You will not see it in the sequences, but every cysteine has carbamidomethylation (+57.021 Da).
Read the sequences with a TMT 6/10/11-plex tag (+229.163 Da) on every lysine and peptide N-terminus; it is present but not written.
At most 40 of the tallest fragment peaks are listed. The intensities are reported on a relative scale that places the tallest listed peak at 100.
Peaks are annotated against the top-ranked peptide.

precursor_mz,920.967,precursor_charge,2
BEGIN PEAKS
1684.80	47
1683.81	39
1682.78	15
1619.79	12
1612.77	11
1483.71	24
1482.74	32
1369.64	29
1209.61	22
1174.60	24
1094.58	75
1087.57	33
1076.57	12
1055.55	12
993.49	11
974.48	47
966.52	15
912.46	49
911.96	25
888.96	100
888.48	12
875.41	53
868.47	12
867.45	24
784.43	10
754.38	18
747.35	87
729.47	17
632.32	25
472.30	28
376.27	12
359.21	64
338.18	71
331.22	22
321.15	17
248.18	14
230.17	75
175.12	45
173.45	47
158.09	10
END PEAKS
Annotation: 175.12: y1 +R; 338.18: y2 +Y; 754.38: y6; 867.45: y7 +L; 966.52: y8 +V; 1094.58: y9 +Q; 1209.61: y10 +D; 1369.64: y11 +C; 1482.74: y12 +L; 359.21: b1 +E; 472.30: b2 +L; 632.32: b3 +C; 747.35: b4 +D; 875.41: b5 +Q; 974.48: b6 +V; 1087.57: b7 +L; 1174.60: b8 +S; 158.09: y1-NH3; 321.15: y2-NH3; 1076.57: y9-H2O; 331.22: a1; 911.96: precursor-H2O²⁺; 912.46: precursor-NH3²⁺; 230.17: whole tag
Sequence: ELCDQVLSLSEYR
Chance of being right: 99%
Chemical formula: C76[13C]4H130N19[15N]O27S; Monoisotopic mass: 1839.9240 Da; Matched intensity: 70%; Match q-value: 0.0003; From protein: Probable nucleolar protein 5-2 (NOP5-2, Q9MAB3); Location: 255-267; Observed mass: 1839.919 Da; Residues the ladder does not order: L9-E11

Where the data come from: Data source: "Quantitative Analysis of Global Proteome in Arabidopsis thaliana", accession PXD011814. Source species: Arabidopsis thaliana. Sample details: material: seedling. Digested with trypsin. Note that the data were acquired on Q Exactive with HCD fragmentation.